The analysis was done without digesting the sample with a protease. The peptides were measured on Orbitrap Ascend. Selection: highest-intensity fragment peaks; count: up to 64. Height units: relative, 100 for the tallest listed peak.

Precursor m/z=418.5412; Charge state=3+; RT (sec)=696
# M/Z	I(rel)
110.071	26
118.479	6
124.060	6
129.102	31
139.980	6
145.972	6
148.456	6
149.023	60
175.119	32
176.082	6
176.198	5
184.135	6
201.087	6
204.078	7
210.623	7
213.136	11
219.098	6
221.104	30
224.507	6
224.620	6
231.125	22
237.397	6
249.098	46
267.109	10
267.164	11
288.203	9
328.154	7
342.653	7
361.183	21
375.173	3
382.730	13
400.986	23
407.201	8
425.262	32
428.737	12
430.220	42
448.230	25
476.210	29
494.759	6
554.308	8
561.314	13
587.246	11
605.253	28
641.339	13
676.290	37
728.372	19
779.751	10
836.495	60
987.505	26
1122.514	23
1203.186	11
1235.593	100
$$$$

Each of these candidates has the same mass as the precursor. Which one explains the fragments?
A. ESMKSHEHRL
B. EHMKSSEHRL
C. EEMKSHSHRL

B, i.e. EHMKSSEHRL.

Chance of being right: 99%
Annotation: Imm-H 110.071 | y3++ 213.136 | b2-H2O 249.098 | b2 267.109 | y2 288.203 | y3 425.262 | y7++ 428.737 | y4 554.308 | y5 641.339 | y6 728.372 | y8 987.505 | b9 1122.514